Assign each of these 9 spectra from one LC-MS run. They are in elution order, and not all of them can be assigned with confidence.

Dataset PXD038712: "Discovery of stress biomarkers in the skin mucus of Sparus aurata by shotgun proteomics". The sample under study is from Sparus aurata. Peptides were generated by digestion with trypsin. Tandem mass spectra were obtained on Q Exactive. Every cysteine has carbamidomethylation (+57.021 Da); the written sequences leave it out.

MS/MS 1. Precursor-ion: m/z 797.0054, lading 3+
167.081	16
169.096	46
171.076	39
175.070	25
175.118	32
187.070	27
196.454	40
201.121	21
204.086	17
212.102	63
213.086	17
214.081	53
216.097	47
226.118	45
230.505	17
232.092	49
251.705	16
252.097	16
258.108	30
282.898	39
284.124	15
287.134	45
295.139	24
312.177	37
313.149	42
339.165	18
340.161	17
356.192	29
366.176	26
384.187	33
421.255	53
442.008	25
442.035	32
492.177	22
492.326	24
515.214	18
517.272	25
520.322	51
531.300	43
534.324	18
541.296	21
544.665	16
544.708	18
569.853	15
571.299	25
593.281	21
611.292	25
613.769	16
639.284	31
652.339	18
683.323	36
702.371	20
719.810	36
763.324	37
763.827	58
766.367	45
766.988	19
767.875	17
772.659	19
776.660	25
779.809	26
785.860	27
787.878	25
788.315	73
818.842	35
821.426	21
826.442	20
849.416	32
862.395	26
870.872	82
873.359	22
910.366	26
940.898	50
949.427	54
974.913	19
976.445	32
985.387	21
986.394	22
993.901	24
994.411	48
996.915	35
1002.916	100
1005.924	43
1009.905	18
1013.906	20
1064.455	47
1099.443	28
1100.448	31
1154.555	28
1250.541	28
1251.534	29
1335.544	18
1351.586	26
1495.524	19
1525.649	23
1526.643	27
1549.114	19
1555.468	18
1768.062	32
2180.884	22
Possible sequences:
1. SSGMERSQSSTWDSSEDNRNK isolated at M+1 (0.90)
2. SSGMERSQ(deam)SSTWDSSEDNRNK (0.05)
A deamidated peptide is hard to tell from a heavier isotope of the unmodified one.
Bond coverage: 13 of 20
Interpreted peaks for the leading candidate: 175.07 (b2), 214.08 (b3-18), 232.09 (b3), 492.18 (b5), 531.30 (y4), 719.81 (y12^2), 763.32 (y13^2), 763.83 (y13^2 13C), 818.84 (y14-17^2), 862.40 (y7), 870.87 (y15^2), 949.43 (y8), 986.39 (b18^2), 1064.46 (y9), 1250.54 (y10), 1251.53 (y10 13C), 1351.59 (y11), 1525.65 (y13), 1526.64 (b14)

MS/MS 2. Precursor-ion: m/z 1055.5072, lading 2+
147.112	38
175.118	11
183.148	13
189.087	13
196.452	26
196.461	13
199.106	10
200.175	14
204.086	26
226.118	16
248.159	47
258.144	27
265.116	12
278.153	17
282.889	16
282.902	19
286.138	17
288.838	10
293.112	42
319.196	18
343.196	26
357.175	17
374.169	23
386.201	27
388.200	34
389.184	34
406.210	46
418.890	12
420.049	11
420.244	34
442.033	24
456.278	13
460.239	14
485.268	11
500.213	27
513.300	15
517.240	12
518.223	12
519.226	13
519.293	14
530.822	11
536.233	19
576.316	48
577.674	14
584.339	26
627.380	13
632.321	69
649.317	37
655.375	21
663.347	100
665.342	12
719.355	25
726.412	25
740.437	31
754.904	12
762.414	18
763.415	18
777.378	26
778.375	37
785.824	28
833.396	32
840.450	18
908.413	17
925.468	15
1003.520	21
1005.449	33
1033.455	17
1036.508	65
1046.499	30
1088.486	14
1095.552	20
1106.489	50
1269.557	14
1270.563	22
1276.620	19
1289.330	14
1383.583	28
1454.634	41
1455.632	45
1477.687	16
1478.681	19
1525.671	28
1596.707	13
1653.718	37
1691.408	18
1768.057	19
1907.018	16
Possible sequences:
1. KVDLGAAANYTGDNSPDTATK isolated at M+1 (0.99)
Bond coverage: 16 of 20
Interpreted peaks: 147.11 (y1), 200.18 (a2), 248.16 (y2), 286.14 (internal DLG), 319.20 (y3), 343.20 (b3), 357.18 (internal DLGA), 420.24 (y4), 456.28 (b4), 513.30 (b5), 584.34 (b6), 627.38 (a7), 632.32 (y6), 655.38 (b7), 719.36 (y7), 726.41 (b8), 833.40 (y8), 840.45 (b9), 1003.52 (b10), 1005.45 (y10), 1046.50 (precursor-17^2), 1088.49 (y11-18), 1106.49 (y11), 1269.56 (y12), 1270.56 (y12 13C), 1276.62 (b13), 1383.58 (y13), 1454.63 (y14), 1455.63 (y14 13C), 1477.69 (b15), 1478.68 (b15 13C), 1525.67 (y15), 1596.71 (y16), 1653.72 (y17)

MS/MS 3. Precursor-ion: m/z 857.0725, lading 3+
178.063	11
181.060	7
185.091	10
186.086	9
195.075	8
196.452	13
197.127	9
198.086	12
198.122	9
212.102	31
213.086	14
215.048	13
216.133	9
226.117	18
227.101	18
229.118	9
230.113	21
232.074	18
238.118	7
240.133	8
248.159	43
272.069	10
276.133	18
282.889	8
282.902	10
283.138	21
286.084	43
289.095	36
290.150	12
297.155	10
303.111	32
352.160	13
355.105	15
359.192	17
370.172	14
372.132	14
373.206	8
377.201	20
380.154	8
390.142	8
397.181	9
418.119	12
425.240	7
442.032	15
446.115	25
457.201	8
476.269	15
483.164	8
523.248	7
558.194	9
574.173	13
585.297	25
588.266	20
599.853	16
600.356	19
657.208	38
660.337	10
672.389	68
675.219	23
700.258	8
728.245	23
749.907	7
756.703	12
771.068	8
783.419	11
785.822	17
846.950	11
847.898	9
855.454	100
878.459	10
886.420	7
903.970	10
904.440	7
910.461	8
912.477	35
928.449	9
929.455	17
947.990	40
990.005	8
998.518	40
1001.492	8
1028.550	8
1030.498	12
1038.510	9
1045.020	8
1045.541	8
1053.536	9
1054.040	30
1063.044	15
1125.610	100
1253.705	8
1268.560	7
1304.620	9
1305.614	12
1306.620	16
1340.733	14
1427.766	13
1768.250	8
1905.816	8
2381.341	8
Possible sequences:
1. CAACQ(-nh3)TANPNASSKPDIQPVVETK (0.75)
Interpreted peaks: 185.09 (internal Q(-nh3)T-28), 186.09 (internal AN), 195.08 (internal Q(-nh3)T-18), 197.13 (internal PV), 198.12 (internal QP-28), 212.10 (internal NP), 213.09 (internal Q(-nh3)T), 216.13 (internal SK), 226.12 (internal QP), 229.12 (internal DI), 232.07 (b2), 248.16 (y2), 272.07 (internal CQ(-nh3)), 283.14 (internal ANP), 303.11 (b3), 359.19 (y3-18), 370.17 (internal PNAS), 377.20 (y3), 397.18 (internal ANPN), 425.24 (internal PVVE), 457.20 (internal PNASS), 476.27 (y4), 574.17 (b5), 585.30 (internal PNASSK), 657.21 (b6-18), 672.39 (y6), 675.22 (b6), 728.25 (b7-18), 749.91 (y14^2), 783.42 (y7-17), 855.45 (y16^2), 903.97 (y17-17^2), 912.48 (y17^2), 947.99 (y18^2), 990.01 (y19-17^2), 998.52 (y19^2), 1028.55 (y9), 1045.02 (y20-18^2), 1054.04 (y20^2), 1125.61 (y10), 1253.71 (y11), 1340.73 (y12), 1427.77 (y13)

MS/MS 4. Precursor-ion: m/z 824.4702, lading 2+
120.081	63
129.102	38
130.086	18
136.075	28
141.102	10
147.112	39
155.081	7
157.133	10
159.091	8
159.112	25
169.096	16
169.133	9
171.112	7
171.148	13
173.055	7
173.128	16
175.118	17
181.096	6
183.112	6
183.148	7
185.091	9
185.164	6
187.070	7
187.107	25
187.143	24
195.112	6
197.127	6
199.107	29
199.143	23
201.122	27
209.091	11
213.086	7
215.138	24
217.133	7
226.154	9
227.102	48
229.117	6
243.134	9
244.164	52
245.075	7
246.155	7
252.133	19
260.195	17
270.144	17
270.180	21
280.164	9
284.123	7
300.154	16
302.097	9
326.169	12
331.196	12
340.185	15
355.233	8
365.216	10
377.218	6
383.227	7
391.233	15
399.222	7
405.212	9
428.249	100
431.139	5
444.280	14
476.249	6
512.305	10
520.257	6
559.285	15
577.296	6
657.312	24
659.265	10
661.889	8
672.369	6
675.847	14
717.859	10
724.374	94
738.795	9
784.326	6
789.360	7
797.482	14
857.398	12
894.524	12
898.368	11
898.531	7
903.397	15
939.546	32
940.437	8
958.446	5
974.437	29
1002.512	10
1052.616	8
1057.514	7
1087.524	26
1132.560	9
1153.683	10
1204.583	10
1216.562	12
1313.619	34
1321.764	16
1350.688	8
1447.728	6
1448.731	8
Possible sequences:
1. EPVPATLPTSLIPPSK isolated at M+1 (0.95)
Bond coverage: 7 of 15
Interpreted peaks: 129.10 (y1-18), 130.09 (y1-17), 147.11 (y1), 199.11 (a2), 209.09 (b2-18), 227.10 (b2), 252.13 (internal PAT-18), 270.14 (internal PAT), 326.17 (b3), 331.20 (y3), 365.22 (internal PVPA), 383.23 (internal PATL), 399.22 (internal LPTS), 405.21 (b4-18), 428.25 (y4), 476.25 (b5-18), 512.31 (internal PTSLI), 577.30 (b6-18), 939.55 (y9), 1153.68 (y11), 1321.76 (y13)

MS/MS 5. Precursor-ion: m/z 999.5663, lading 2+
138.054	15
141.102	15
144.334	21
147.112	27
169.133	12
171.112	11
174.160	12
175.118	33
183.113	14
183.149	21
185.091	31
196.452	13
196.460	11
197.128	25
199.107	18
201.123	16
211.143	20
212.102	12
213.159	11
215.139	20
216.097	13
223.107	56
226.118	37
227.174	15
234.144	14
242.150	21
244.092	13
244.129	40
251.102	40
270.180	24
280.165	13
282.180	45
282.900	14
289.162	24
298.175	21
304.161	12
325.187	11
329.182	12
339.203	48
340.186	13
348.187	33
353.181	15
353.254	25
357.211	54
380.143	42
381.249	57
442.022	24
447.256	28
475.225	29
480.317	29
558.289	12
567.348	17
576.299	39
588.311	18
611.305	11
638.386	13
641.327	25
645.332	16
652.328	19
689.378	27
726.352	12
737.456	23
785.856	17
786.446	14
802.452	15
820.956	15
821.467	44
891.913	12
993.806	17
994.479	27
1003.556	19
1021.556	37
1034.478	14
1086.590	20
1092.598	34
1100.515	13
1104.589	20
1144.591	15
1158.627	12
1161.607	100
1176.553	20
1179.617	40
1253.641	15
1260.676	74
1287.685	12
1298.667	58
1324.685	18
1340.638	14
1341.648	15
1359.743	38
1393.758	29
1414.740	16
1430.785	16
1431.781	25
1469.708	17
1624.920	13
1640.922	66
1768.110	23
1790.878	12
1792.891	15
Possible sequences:
1. DKLPLAVVGSNTIIEVNSK isolated at M+1 (0.99)
Bond coverage: 13 of 18
Interpreted peaks: 147.11 (y1), 226.12 (b2-18), 234.14 (y2), 244.13 (b2), 270.18 (internal AVV), 282.18 (internal PLA), 329.18 (internal NTI), 339.20 (b3-18), 340.19 (b3-17), 348.19 (y3), 357.21 (b3), 381.25 (internal PLAV), 447.26 (y4), 480.32 (internal PLAVV), 558.29 (y5-18), 567.35 (b5), 576.30 (y5), 638.39 (b6), 689.38 (y6), 737.46 (b7), 820.96 (y16^2), 1086.59 (y10-18), 1104.59 (y10), 1144.59 (y11-17), 1161.61 (y11), 1260.68 (y12), 1359.74 (y13), 1430.79 (y14), 1431.78 (y14 13C), 1640.92 (y16)

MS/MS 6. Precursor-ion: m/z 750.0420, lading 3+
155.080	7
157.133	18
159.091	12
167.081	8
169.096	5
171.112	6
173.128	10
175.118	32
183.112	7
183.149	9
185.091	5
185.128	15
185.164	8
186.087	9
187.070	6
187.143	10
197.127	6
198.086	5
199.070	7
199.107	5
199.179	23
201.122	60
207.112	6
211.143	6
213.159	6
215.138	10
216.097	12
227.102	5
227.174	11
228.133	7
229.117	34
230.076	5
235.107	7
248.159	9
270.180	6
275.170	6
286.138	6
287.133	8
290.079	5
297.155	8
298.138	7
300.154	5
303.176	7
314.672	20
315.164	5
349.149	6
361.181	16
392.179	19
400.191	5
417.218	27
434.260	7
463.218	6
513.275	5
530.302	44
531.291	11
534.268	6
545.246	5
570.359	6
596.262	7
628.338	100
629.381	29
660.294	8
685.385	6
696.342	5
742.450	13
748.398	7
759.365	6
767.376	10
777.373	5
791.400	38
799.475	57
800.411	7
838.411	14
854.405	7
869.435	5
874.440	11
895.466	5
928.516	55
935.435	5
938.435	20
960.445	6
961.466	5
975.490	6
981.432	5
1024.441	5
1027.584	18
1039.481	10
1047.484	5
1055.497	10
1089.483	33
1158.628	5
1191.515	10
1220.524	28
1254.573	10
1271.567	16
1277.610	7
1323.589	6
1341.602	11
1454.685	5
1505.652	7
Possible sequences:
1. KLGGTIDDCEMVEGLVLNQR isolated at M+1 (0.99)
Bond coverage: 13 of 19
Interpreted peaks: 175.12 (y1), 198.09 (internal GGT-18), 216.10 (internal GGT), 228.13 (internal LGG), 270.18 (internal GLV), 286.14 (internal VEG), 300.15 (internal EGL), 303.18 (y2), 400.19 (y3-17), 417.22 (y3), 513.28 (y4-17), 530.30 (y4), 545.25 (b10^2), 570.36 (b6), 660.29 (b12^2), 685.39 (b7), 742.45 (y6), 799.48 (y7), 800.41 (b8), 928.52 (y8), 960.45 (b9), 1027.58 (y9), 1089.48 (b10), 1158.63 (y10), 1220.52 (b11), 1505.65 (b14)

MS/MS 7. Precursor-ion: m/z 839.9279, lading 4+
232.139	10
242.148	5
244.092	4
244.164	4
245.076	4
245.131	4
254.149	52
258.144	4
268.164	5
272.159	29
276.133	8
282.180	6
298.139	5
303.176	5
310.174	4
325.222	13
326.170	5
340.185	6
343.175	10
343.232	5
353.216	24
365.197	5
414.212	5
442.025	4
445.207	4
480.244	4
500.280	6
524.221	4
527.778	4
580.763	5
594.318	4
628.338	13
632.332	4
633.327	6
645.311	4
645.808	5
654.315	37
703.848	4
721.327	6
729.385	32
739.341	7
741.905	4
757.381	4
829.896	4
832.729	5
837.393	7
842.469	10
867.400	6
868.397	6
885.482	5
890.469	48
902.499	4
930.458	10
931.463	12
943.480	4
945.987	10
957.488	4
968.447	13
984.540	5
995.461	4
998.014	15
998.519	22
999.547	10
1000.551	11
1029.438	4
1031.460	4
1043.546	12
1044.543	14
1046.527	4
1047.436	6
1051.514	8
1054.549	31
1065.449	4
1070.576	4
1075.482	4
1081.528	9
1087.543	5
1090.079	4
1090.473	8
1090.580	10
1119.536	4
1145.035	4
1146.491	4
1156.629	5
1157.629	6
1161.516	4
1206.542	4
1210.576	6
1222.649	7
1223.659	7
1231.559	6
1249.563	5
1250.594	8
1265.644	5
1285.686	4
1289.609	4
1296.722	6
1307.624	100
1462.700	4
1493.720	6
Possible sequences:
1. SSSGGPGSPYTSLAISQPAEFITHVELNRPEK (0.90)
Bond coverage: 9 of 31
Interpreted peaks: 244.09 (b3-18), 258.14 (y2-18), 741.91 (y12^2), 885.48 (y7), 890.47 (y15^2), 945.99 (y16-17^2), 984.54 (y8), 998.01 (y17^2), 998.52 (y17^2 13C), 1047.44 (b12-18), 1054.55 (y18^2), 1065.45 (b12), 1090.08 (y19^2), 1222.65 (y10), 1223.66 (y10 13C), 1231.56 (b14-18), 1249.56 (b14)

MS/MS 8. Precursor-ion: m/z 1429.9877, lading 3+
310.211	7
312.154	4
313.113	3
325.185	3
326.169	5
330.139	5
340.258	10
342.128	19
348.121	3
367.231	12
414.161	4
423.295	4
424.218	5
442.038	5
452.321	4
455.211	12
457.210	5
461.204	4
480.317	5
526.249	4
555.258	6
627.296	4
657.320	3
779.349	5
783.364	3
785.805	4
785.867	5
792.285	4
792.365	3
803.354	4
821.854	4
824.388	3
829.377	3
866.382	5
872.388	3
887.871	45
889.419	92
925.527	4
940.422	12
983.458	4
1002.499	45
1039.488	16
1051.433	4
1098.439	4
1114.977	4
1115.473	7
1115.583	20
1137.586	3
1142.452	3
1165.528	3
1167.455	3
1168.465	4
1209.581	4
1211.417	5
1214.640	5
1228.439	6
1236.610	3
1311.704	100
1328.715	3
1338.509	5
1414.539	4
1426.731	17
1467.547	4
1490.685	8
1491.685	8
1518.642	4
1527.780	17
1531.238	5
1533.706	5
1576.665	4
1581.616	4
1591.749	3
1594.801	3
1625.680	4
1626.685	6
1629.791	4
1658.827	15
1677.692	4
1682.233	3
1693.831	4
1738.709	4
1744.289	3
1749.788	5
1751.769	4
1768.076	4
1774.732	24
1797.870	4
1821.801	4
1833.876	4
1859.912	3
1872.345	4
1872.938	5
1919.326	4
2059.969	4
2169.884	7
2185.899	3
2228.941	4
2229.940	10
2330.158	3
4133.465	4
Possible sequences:
1. NSQSEMDYSDAPDEFKDPLMDTLMTDPVILPSGNIMDR (0.90)
Bond coverage: 13 of 37
Interpreted peaks: 310.21 (internal PVI), 312.15 (internal DPV), 313.11 (b3-17), 326.17 (internal DPL), 330.14 (b3), 342.13 (internal PDE), 348.12 (internal SEM), 423.30 (internal PVIL), 457.21 (internal DPLM), 461.20 (internal LMDT), 792.29 (b7), 792.37 (y7), 872.39 (y8-17), 889.42 (y8), 1002.50 (y9), 1115.58 (y10), 1142.45 (b20-17^2), 1211.42 (b11-17), 1228.44 (b11), 1311.70 (y12), 1426.73 (y13), 1527.78 (y14), 1658.83 (y15), 1872.94 (y17), 2169.88 (b19)

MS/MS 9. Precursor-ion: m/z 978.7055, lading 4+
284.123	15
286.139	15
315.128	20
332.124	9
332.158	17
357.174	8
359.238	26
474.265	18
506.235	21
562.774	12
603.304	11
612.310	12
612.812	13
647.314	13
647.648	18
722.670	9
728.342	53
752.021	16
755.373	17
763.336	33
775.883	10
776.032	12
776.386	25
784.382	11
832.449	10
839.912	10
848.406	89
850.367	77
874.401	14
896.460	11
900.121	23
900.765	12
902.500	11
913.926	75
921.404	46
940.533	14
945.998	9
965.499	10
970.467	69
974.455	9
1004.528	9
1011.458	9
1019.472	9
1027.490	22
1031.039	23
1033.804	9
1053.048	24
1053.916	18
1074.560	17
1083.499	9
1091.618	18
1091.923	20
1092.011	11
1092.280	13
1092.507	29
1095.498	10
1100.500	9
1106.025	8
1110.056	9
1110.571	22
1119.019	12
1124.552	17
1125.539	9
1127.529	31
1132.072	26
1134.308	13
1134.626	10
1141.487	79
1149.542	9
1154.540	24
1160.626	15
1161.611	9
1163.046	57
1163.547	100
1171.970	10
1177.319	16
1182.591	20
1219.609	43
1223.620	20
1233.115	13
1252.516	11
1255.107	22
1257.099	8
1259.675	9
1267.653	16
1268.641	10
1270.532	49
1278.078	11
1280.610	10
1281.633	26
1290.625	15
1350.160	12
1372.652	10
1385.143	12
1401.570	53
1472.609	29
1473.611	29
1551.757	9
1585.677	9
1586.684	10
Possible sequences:
1. ETDRMLGAHIVGTGAGEMINEAALAMEYGASCEDIAR isolated at M+2 (0.99)
Bond coverage: 22 of 36
Interpreted peaks: 315.13 (internal NEA), 332.12 (internal AME), 357.17 (internal INE), 359.24 (y3), 474.27 (y4), 506.24 (b9^2), 562.77 (b10^2), 603.30 (y5), 612.31 (b11^2), 612.81 (b11^2 13C), 647.31 (b19^3), 647.65 (b19^3 13C), 728.34 (b21^3), 752.02 (b22^3), 755.37 (b15^2), 763.34 (y6), 848.41 (b17^2), 850.37 (y7), 874.40 (b8), 913.93 (b18^2), 921.40 (y8), 970.47 (b19^2), 1011.46 (b9), 1027.49 (b20^2), 1083.50 (b21-17^2), 1092.01 (b21^2), 1092.51 (b21^2 13C), 1119.02 (b22-17^2), 1124.55 (b10), 1127.53 (b22^2), 1141.49 (y10), 1154.54 (b23-17^2), 1163.05 (b23^2), 1163.55 (b23^2 13C), 1223.62 (b11), 1252.52 (y11-18), 1255.11 (b25^2), 1270.53 (y11), 1385.14 (b27^2), 1401.57 (y12), 1472.61 (y13), 1473.61 (y13 13C), 1585.68 (y14), 1586.68 (y14 13C)